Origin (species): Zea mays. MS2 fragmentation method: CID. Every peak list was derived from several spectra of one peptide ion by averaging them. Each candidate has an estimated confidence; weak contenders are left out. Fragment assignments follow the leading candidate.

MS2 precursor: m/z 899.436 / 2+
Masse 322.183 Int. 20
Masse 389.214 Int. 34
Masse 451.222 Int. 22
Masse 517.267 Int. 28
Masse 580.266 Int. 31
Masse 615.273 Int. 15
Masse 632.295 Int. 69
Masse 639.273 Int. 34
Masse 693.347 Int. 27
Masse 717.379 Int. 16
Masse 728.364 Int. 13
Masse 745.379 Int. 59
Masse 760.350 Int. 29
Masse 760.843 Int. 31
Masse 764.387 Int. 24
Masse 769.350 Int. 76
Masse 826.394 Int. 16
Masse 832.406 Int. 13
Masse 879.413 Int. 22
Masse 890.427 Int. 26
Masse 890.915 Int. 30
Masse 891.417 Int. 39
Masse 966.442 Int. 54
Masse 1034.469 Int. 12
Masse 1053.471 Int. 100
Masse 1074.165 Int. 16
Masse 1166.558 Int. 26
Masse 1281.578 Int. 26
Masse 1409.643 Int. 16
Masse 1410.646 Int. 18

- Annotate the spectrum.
  322.183 → y2
389.214 → b3
451.222 → y3
517.267 → b4
580.266 → y4
615.273 → b5-NH3
632.295 → b5
693.347 → y5
717.379 → a6
745.379 → b6
760.350 → y13-H2O++
760.843 → y13-NH3++
764.387 → y6
769.350 → y13++
832.406 → b7
879.413 → y7
890.427 → precursor-H2O++
890.915 → precursor-NH3++
891.417 → precursor-NH3++ iso1
966.442 → y8
1034.469 → b9
1053.471 → y9
1166.558 → y10
1281.578 → y11
1409.643 → y12
1410.646 → y12 iso1

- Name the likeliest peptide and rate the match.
  FLQQDISSDALEEFR - 0.99

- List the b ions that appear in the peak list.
  b3, b4, b5, b6, b7 and b9.